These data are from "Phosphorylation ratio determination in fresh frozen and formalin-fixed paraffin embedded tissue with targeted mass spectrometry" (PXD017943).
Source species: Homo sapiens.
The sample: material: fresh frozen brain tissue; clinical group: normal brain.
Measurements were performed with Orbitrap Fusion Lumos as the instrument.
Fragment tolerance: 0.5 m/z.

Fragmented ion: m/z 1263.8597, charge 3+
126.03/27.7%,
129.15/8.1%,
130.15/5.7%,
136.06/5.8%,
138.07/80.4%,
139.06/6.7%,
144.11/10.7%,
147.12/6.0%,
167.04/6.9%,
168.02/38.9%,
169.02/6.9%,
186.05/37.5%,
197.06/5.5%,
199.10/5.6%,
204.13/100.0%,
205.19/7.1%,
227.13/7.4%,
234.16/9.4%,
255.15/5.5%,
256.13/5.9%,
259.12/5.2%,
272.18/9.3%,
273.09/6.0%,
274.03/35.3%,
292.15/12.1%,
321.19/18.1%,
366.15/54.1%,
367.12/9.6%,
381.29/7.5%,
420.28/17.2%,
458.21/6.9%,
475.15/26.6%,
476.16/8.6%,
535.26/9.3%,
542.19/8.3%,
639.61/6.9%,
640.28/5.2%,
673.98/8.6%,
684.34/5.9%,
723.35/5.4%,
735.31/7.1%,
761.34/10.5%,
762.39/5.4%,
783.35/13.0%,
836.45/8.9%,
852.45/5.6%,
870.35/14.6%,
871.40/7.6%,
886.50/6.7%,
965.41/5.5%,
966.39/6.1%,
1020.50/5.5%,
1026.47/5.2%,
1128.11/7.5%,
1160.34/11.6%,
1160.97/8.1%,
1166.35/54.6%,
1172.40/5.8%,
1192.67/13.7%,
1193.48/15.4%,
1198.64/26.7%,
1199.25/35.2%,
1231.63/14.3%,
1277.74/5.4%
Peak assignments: 147.12 y1 +K; 234.16 y2 +S; 321.19 y3 +S; 420.28 y4 +V; 535.26 y5 +D; 735.31 y7 +SL; 836.45 y8 +T; 965.41 y9 +E; 1277.74 y12 +PSK; 1199.25 y21++; 272.18 b2 +DR; 458.21 b3 +W; 684.34 b5 +PE; 783.35 b6 +V; 129.15 y1-H2O; 673.98 y13-H3PO4++; 886.50 y16-H3PO4++; 1026.47 y18-H2O++; 255.15 b2-NH3; 852.45 b7-H3PO4; 475.15 b8-H3PO4++; 1193.48 b10-H3PO4; 1231.63 p-H3PO4+++
Possible peptides:
1) DRWPEVS[Phospho]PEDTQSLSLS[Phospho]EES[Phospho]PSKETSLDVSSK - less likely
2) DRWPEVS[Phospho]PEDTQSLS[Phospho]LSEES[Phospho]PSKETSLDVSSK - less likely
3) DRWPEVS[Phospho]PEDTQS[Phospho]LSLSEES[Phospho]PSKETSLDVSSK - less likely
4) DRWPEVS[Phospho]PEDT[Phospho]QSLSLSEES[Phospho]PSKETSLDVSSK - less likely
Measured neutral mass: 3788.557 Da